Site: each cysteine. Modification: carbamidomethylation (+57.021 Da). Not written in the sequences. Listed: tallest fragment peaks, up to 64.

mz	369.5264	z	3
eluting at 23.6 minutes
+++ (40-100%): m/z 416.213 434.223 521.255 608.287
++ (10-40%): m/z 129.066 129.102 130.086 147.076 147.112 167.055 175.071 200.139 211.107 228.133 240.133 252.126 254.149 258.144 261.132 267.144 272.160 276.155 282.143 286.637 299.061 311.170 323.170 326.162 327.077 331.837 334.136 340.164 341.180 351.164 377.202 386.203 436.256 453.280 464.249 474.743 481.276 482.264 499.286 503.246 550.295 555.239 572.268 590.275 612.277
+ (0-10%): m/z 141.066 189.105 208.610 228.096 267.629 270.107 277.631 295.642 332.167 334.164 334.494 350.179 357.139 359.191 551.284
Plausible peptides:
1) NLTGLSSGTEK (prob. 0.85)
2) NLTGLSSGTQ(deam)K (prob. 0.05)
Modified residues: none; Share of listed intensity explained: 61%; Bond coverage: 8 of 10; Precursor neutral mass: 1105.557 Da
Matched peaks (top candidate):
  147.112 y1
  276.155 y2
  377.202 y3
  189.105 y3++
  434.223 y4
  521.255 y5
  261.132 y5++
  608.287 y6
  228.133 b2
  386.203 b4
  499.286 b5
  129.102 y1-H2O
  130.086 y1-NH3
  258.144 y2-H2O
  359.191 y3-H2O
  416.213 y4-H2O
  208.610 y4-H2O++
  503.246 y5-H2O
  252.126 y5-H2O++
  590.275 y6-H2O
  295.642 y6-H2O++
  211.107 b2-NH3
  311.170 b3-H2O
  481.276 b5-H2O
  482.264 b5-NH3
  200.139 a2
  147.076 SS-CO internal
  175.071 SS internal
  254.149 LTG-H2O internal
  272.160 LTG internal

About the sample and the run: Sample species: Homo sapiens. The spectra were recorded with HCD fragmentation.